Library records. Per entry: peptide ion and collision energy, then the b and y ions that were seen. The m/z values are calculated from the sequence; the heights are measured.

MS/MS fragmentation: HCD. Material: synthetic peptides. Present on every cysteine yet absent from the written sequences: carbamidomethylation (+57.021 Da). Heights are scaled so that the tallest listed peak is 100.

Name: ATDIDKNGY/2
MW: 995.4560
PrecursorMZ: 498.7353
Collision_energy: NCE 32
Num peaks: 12
173.09 65 b2
182.08 46 y1
239.10 14 y2
288.12 33 b3
353.15 14 y3
408.20 8 b8^2
481.24 41 y4
596.27 100 y5
709.35 54 y6
815.39 11 b8
824.38 87 y7
925.43 6 y8

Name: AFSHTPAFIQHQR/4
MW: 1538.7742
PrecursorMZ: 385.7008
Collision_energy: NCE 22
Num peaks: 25
175.12 5 y1
219.11 8 b2
220.62 4 y3^2
272.63 1 b5^2
284.65 1 y4^2
303.18 8 y2
332.85 8 y8^3
341.19 6 y5^2
366.53 4 y9^3
412.22 25 y10^3
414.73 10 y6^2
440.24 24 y3
441.23 100 y11^3
443.20 2 b4
450.25 8 y7^2
490.25 83 y12^3
498.77 49 y8^2
544.25 1 b5
549.30 37 y9^2
568.30 23 y4
617.83 5 y10^2
641.30 8 b6
681.38 7 y5
828.45 4 y6
899.48 1 y7

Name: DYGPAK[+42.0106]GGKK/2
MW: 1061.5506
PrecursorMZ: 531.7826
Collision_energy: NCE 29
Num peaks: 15
147.11 7 y1
275.21 1 y2
279.10 25 b2
332.23 1 y3
336.12 9 b3
364.23 35 y7^2
389.25 15 y4
392.74 100 y8^2
474.27 40 y9^2
504.21 2 b5
559.36 8 y5
630.39 8 y6
674.31 3 b6
727.45 33 y7
784.47 72 y8

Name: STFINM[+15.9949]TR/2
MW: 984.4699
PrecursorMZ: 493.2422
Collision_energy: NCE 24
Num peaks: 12
175.12 3 y1
189.09 36 b2
276.17 9 y2
325.67 3 y5^2
336.16 20 b3
399.20 70 y6^2
423.20 7 y3
449.24 4 b4
449.73 8 y7^2
537.24 100 y4
650.33 74 y5
797.40 77 y6

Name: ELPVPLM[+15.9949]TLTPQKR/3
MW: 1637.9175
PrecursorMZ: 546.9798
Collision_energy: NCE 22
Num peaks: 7
216.14 2 y3^2
243.13 14 b2
528.33 1 y4
600.84 100 y10^2
629.37 1 y5
650.38 6 y11^2
698.90 98 y12^2

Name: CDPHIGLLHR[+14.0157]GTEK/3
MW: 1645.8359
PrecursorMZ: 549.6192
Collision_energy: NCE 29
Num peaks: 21
147.11 6 y1
276.06 26 b2
371.20 1 y6^2
427.75 2 y7^2
434.22 1 y4
510.18 4 b4
512.80 17 y9^2
522.26 2 b9^2
569.34 21 y10^2
604.34 3 y5
607.32 3 b10^2
623.26 3 b5
637.87 16 y11^2
686.40 100 y12^2
741.40 5 y6
743.91 3 y13^2
750.87 8 b13^2
793.37 2 b7
854.48 4 y7
1024.59 7 y9
1137.67 4 y10

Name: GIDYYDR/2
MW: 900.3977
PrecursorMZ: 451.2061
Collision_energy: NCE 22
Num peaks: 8
171.11 26 b2
175.12 4 y1
286.14 11 b3
290.15 3 y2
366.15 1 y5^2
453.21 16 y3
616.27 22 y4
731.30 100 y5

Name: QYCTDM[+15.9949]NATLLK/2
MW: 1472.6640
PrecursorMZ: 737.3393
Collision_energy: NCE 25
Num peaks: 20
147.11 52 y1
260.20 61 y2
292.13 51 b2
373.28 35 y3
452.16 18 b3
461.24 3 y8^2
474.33 42 y4
511.76 10 y9^2
545.37 15 y5
591.78 80 y10^2
659.41 30 y6
673.31 20 y11^2
806.44 40 y7
921.47 63 y8
1022.52 100 y9
1101.40 3 b9
1182.55 93 y10
1214.48 3 b10
1327.57 2 b11
1345.61 7 y11

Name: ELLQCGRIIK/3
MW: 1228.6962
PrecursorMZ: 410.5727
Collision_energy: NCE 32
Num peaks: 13
147.11 69 y1
243.13 10 b2
260.20 18 y2
293.71 14 y5^2
373.28 6 y3
373.72 69 y6^2
437.75 47 y7^2
494.29 43 y8^2
529.38 4 y4
550.83 2 y9^2
586.40 37 y5
746.43 100 y6
874.49 16 y7